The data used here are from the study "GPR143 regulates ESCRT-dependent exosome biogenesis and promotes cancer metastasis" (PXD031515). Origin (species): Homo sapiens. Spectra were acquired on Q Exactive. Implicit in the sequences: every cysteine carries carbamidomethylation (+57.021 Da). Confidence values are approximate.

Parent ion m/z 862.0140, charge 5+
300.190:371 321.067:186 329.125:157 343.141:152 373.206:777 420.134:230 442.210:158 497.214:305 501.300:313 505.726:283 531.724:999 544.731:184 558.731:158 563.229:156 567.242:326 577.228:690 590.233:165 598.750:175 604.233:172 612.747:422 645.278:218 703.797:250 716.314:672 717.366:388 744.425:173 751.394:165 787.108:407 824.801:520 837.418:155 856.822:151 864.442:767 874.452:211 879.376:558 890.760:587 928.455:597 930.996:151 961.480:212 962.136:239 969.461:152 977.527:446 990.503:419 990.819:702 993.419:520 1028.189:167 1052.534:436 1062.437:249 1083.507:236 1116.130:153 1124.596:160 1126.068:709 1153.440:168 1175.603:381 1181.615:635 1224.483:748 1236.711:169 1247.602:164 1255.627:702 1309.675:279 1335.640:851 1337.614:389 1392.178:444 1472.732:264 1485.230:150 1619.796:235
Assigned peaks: 373.206 y3, 501.300 y4, 717.366 y6, 864.442 y7, 977.527 y8, 1124.596 y9, 1181.615 y10, 1309.675 y11, 1472.732 y12, 1619.796 y13, 874.452 y14 2+, 930.996 y15 2+, 1052.534 y17 2+, 1126.068 y18 2+, 1175.603 y19 2+, 1255.627 y20 2+, 837.418 y20 3+, 1335.640 y21 2+, 890.760 y21 3+, 1392.178 y22 2+, 928.455 y22 3+, 961.480 y23 3+, 1485.230 y24 2+, 1028.189 y25 3+, 645.278 b5, 716.314 b6, 879.376 b7, 993.419 b8, 497.214 b8 2+, 1153.440 b9, 577.228 b9 2+, 1224.483 b10, 612.747 b10 2+, 604.233 b10-NH3 2+, 703.797 b12-H2O 2+, 300.190 int. ISV, 321.067 int. CC, 420.134 int. CCV
First choice: LYHCAAYNCAISVICCVFNELKFYQGFLFSEKPEK
Confidence: confident, 99%
Other possibilities: n/a
Modifications: only the fixed ones
Monoisotopic mass: 4305.0196 Da
Precursor error: +3.3 ppm
Share of listed intensity explained: 68%
Bond coverage: 26 of 34
Source protein: DNA-dependent protein kinase catalytic subunit (PRKDC, P78527)